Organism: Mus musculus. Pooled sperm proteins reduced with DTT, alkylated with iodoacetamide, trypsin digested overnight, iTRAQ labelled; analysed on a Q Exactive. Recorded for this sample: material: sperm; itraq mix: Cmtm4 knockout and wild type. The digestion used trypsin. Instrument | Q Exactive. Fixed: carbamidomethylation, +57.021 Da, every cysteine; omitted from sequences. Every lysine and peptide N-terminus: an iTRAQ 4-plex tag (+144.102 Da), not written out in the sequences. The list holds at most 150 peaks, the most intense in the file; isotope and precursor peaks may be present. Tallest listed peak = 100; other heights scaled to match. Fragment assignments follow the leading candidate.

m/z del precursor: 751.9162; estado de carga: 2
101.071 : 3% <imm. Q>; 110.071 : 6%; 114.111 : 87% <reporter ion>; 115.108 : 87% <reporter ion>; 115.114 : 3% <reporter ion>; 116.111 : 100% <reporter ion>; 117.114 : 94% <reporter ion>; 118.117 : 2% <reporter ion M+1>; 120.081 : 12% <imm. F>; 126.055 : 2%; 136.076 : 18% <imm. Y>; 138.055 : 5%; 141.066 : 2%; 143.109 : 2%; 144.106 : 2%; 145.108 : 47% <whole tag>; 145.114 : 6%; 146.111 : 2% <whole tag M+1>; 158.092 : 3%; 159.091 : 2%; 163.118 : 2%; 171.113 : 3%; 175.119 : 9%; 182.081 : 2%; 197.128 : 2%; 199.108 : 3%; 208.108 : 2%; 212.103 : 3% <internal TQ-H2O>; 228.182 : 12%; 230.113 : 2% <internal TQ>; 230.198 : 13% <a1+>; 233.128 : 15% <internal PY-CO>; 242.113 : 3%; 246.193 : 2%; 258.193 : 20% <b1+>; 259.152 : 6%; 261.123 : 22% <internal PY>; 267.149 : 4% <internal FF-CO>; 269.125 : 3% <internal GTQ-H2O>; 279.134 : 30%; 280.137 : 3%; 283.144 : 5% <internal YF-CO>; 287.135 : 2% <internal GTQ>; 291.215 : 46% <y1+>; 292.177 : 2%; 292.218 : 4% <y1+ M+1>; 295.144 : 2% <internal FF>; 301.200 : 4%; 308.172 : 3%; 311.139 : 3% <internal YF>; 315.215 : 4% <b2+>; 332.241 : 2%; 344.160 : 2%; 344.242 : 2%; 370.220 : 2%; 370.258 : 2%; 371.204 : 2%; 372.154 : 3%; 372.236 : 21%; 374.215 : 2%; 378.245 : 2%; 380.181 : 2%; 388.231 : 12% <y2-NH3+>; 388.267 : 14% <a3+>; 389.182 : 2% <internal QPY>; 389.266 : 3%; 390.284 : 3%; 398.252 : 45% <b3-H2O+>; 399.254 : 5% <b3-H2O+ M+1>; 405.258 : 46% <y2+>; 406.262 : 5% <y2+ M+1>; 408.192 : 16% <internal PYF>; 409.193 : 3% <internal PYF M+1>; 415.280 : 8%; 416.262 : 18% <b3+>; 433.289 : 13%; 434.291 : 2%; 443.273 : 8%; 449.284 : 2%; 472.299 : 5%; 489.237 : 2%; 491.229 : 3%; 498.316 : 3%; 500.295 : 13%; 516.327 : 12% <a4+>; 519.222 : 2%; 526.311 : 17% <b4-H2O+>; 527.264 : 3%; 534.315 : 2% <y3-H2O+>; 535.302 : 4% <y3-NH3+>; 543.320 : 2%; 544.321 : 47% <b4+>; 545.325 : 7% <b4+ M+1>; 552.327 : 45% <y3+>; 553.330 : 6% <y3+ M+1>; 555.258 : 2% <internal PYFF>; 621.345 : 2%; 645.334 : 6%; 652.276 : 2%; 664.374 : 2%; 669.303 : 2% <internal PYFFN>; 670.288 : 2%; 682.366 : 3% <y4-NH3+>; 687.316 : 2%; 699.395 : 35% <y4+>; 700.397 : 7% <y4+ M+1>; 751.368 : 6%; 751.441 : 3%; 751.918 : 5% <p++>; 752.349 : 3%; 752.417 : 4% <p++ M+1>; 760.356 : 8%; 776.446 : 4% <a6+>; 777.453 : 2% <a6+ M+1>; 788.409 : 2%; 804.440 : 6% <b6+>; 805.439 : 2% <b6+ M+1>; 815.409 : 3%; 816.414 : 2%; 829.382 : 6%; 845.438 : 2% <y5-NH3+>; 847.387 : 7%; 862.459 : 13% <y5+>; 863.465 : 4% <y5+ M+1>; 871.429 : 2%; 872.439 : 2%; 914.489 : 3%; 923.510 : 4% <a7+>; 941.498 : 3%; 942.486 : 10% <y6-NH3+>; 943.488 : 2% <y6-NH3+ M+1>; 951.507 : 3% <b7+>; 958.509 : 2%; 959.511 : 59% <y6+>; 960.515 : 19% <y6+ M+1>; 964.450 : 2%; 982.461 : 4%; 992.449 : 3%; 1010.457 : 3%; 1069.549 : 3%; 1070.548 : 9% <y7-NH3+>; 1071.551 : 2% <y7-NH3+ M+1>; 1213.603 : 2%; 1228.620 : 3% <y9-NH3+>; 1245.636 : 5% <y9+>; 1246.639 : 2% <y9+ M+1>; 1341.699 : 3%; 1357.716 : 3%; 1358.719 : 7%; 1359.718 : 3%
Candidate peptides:
#1 LGTQPYFFNK | confident
Modified residues: only the fixed ones
Mass error: +0.4 ppm
Bonds covered: 9 of 9
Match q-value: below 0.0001